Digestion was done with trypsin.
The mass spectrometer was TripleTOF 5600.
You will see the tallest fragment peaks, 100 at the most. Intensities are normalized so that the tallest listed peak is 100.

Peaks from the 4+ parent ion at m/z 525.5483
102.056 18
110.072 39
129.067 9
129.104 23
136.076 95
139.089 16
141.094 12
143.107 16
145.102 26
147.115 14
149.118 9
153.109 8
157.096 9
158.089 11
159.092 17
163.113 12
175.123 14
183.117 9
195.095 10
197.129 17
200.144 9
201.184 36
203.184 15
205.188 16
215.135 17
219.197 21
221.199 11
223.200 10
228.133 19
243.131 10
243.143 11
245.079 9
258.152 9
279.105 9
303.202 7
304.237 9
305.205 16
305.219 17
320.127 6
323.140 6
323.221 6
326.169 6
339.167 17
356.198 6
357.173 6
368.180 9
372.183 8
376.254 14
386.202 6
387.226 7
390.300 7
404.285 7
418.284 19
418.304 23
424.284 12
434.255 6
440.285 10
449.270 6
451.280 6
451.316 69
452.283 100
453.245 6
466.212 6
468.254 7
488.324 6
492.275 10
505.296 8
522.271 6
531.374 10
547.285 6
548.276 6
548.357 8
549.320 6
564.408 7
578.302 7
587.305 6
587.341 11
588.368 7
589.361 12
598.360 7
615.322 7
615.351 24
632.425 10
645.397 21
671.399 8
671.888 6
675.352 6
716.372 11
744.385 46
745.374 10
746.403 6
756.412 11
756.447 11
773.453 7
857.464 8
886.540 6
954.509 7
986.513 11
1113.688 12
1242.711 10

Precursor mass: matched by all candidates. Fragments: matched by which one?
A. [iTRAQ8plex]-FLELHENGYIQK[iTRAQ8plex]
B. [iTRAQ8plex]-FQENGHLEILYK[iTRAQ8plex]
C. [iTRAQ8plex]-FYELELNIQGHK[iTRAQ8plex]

The answer is C, [iTRAQ8plex]-FYELELNIQGHK[iTRAQ8plex].

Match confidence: very high
Peak labels:
  102.056 E immonium
  110.072 H immonium
  136.076 Y immonium
  387.226 y4 2+
  424.284 a1
  451.316 y1
  452.283 b1
  492.275 y6-NH3 2+
  587.341 a2
  588.368 y2
  615.351 b2
  645.397 y3
  744.385 b3
  773.453 y4
  857.464 b4
  886.540 y5
  986.513 b5
  1113.688 y7
  1242.711 y8